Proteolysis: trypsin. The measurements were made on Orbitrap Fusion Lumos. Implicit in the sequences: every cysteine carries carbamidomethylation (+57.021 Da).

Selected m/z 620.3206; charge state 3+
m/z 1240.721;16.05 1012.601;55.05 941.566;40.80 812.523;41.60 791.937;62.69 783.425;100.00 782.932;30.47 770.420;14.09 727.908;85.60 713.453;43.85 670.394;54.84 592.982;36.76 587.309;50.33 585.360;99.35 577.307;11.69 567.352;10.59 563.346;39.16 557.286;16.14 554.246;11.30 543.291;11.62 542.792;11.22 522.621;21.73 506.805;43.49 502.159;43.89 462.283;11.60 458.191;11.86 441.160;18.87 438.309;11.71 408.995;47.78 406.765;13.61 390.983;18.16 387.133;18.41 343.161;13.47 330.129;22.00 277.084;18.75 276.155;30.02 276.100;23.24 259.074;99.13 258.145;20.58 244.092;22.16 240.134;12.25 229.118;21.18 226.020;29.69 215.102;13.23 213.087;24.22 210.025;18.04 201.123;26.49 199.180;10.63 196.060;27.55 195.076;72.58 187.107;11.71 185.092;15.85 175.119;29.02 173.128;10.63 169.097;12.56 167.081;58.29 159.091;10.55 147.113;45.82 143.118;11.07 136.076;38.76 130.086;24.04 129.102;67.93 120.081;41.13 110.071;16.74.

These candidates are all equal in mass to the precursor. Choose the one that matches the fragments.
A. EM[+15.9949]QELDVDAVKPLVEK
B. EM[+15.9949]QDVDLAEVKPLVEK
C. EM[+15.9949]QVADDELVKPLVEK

Final answer: B, EM[+15.9949]QDVDLAEVKPLVEK.

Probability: 0.99
Identified fragments: y_1-18 = 129.102, y_1-17 = 130.086, y_1 = 147.113, int DV-28 = 187.107, int DL-28 = 201.123, b_2-64 = 213.087, int DV = 215.102, int DL = 229.118, int QD = 244.092, y_2-18 = 258.145, b_2-18 = 259.074, int M[+15.9949]Q = 276.100, y_2 = 276.155, b_2 = 277.084, int DVD = 330.129, int QDV = 343.161, b_3-18 = 387.133, y_7^2+ = 406.765, int VKPL = 438.309, int QDVD = 458.191, y_8-18^2+ = 462.283, b_4-18 = 502.159, y_9^2+ = 506.805, y_10^2+ = 563.346, y_5-18 = 567.352, y_15^3+ = 577.307, y_5 = 585.360, y_12^2+ = 670.394, y_6 = 713.453, y_13^2+ = 727.908, y_14-18^2+ = 782.932, y_14-17^2+ = 783.425, y_14^2+ = 791.937, y_7 = 812.523, y_8 = 941.566, y_9 = 1012.601, y_11 = 1240.721